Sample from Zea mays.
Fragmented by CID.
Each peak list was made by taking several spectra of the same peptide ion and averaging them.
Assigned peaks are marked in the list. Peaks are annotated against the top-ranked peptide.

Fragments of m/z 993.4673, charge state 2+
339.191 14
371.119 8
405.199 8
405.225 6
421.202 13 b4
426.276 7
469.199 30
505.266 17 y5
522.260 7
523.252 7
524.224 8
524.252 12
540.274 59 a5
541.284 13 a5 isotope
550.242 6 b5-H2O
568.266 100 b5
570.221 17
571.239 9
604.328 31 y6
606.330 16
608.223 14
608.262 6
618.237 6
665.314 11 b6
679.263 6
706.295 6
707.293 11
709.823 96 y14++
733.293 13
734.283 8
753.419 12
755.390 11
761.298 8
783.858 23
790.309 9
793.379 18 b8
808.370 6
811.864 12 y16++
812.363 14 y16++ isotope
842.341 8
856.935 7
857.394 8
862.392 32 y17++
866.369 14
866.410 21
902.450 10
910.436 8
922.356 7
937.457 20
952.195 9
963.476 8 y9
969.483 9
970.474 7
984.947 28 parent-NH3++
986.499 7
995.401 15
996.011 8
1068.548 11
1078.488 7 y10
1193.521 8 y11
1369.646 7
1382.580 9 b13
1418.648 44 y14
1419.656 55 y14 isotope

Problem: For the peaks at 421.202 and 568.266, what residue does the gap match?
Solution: The distance between the peaks is 147.064, which fits the residue mass of phenylalanine (F), 147.068.

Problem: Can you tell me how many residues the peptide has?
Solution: Number of residues: 19.

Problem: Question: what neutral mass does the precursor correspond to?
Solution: Neutral mass = 2 × (m/z − 1.00728) = 1984.920 Da.

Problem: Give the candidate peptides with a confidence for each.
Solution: YVTGFPGADDMEVVTGTAR (high)